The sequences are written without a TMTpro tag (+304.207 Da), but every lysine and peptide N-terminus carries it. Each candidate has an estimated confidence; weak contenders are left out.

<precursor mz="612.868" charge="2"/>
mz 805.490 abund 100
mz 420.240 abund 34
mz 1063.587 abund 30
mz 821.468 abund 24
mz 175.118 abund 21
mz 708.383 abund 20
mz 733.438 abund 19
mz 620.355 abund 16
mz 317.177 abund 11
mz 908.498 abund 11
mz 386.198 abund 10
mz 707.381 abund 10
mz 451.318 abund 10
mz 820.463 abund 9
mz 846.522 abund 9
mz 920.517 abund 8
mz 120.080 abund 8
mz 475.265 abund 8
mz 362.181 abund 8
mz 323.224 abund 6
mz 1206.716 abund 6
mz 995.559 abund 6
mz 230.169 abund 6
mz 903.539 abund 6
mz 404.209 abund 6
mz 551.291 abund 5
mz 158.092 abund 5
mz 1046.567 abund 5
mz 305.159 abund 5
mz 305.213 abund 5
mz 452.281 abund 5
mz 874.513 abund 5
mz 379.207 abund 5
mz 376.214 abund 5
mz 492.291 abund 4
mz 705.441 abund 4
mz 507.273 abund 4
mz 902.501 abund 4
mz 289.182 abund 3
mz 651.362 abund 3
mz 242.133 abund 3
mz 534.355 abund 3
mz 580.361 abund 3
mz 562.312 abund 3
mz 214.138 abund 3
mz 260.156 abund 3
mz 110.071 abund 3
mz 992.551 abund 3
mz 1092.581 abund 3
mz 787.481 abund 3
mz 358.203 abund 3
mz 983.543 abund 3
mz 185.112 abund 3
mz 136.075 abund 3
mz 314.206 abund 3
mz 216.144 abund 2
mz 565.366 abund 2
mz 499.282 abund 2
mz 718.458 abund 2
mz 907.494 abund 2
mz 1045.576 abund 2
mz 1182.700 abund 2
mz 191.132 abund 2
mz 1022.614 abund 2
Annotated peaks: 175.118 is y1 +R, 379.207 is y3 +GF, 492.291 is y4 +L, 718.458 is y6 +LI, 805.490 is y7 +S, 420.240 is b1 +N(+0.98), 507.273 is b2 +S, 620.355 is b3 +L, 733.438 is b4 +I, 846.522 is b5 +L, 903.539 is b6 +G, 158.092 is y1-NH3, 305.159 is y2-NH3, 362.181 is y3-NH3, 475.265 is y4-NH3, 787.481 is y7-H2O, 705.441 is a4, 314.206 is int(SLI), 120.080 is immonium F, 305.213 is intact tag
Possible identities: {"N(+0.98)SLILGFR": 0.99}
Mods: deamidation on N1
Formula: C50[13C]7H94N12[15N]2O15
Calculated mass: 1223.7199 Da
Share of listed intensity explained: 50%
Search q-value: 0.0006
Protein match: Leucine-rich PPR motif-containing protein, mitochondrial (Lrpprc, Q6PB66)
Precursor neutral mass: 1223.721 Da
Order taken from the database: none

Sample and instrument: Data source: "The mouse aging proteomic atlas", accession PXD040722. The sample analysed here came from Mus musculus. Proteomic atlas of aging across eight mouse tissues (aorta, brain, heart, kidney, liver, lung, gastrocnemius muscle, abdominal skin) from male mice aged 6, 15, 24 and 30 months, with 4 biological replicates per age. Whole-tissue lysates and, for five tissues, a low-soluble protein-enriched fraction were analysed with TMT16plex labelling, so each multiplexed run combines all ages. Sample conditions: strain: C57BL/6J; genotype: wild type; mixed in run: ages 6, 15, 24 and 30 months. Digestion of the proteins employed trypsin. Acquired on Orbitrap Fusion Lumos.